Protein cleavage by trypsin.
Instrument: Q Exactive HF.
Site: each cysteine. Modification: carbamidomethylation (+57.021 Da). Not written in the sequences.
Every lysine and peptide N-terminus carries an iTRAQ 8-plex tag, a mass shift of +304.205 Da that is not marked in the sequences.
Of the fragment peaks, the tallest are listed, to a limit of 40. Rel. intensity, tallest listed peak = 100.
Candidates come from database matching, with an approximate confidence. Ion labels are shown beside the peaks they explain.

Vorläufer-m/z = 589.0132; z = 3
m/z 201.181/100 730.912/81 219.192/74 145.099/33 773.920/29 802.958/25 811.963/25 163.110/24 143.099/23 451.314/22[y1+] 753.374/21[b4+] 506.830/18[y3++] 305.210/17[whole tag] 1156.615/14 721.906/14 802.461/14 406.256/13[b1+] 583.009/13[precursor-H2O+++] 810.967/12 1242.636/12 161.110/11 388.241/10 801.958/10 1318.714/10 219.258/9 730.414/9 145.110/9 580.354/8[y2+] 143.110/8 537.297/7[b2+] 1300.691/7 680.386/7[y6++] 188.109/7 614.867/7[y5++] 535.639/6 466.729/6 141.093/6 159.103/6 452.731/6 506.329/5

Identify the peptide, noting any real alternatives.
TMTDKEK 98%

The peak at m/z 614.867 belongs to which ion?
m/z 614.867 is labelled y5++, which refers to the last 5 residues (TDKEK), charge 2+.

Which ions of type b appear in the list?
b1, b2 and b4.

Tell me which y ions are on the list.
y1, y2, y3, y5 and y6.

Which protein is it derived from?
HMGBb (E5KWG7), residues 53 to 59.